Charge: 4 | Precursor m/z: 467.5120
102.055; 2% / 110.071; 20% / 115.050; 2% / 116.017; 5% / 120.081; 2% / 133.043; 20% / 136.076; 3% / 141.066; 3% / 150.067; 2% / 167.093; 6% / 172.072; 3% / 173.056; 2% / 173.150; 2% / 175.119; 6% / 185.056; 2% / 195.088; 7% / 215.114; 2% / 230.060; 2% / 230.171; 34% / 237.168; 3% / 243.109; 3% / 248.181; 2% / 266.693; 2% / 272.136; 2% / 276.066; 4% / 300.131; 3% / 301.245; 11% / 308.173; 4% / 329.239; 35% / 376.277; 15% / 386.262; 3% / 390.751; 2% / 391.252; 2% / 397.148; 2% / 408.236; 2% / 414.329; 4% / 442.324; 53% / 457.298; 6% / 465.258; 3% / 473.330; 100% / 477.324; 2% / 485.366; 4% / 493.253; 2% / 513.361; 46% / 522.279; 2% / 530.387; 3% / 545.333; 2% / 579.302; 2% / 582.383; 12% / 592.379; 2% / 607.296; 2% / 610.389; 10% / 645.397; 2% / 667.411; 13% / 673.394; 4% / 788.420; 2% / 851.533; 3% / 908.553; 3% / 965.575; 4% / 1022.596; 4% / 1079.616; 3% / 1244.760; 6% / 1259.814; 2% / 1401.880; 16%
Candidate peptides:
1. (+229.16)-VIAC(+57.02)DGGGGALGHPK(+229.16) (confidence 0.99)
Elemental formula: C75[13C]8H137N21[15N]2O23S
Share of listed intensity explained: 79%
Cleavages seen: 14 of 14
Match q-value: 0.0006
Source protein: NADH dehydrogenase [ubiquinone] iron-sulfur protein 6, mitochondrial (NDUFS6, O75380)
Taxon: Homo sapiens
Residues the ladder does not order: none
Peak labels: 110.071 imm. H, 115.050 int GG, 133.043 imm. C(cam), 167.093 int GH-28, 172.072 int GGG, 173.056 int DG, 195.088 int GH, 230.171 whole tag, 237.168 y2(2+), 243.109 int GGGA, 276.066 int C(+57.02)D, 301.245 a1, 308.173 int LGH, 329.239 b1, 376.277 y1, 390.751 y5(2+), 414.329 a2, 442.324 b2, 473.330 y2, 485.366 a3, 513.361 b3, 592.379 y3-18, 610.389 y3, 645.397 a4, 667.411 y4, 673.394 b4, 788.420 b5, 851.533 y6, 908.553 y7, 965.575 y8, 1022.596 y9, 1079.616 y10

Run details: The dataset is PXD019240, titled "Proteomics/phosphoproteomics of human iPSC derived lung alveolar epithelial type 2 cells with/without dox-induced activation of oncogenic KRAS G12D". Derived from Homo sapiens. Recorded for this sample: strain: iPSC line with NKX2-1 GFP and SFTPC tdTomato reporters; material: iPSC-derived alveolar epithelial type 2 cells; genotype: doxycycline-inducible KRAS G12D in AAVS1; extract: whole proteome; tmt mix: doxycycline vs vehicle. Enzyme: trypsin. The measurements were made on Q Exactive HF-X. The software merged each recognised isotope cluster into one peak at charge 1.